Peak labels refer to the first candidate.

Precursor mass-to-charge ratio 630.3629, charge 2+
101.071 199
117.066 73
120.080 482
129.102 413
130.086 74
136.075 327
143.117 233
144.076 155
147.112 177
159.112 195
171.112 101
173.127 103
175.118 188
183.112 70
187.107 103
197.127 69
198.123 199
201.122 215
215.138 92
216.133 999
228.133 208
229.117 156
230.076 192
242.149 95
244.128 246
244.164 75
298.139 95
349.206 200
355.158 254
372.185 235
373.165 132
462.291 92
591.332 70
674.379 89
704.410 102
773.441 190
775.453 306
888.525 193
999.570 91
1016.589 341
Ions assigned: no ion series assigned
Assignment: unknown
Neutral mass: 1258.711 Da

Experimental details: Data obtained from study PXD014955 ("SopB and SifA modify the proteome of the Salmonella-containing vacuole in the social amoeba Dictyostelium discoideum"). The study covers Dictyostelium discoideum and Salmonella enterica subsp. enterica serovar Typhimurium str. 14028S. Conditions of this sample: fraction: gel slice 3. Digestion: trypsin. Measured on Q Exactive (HCD).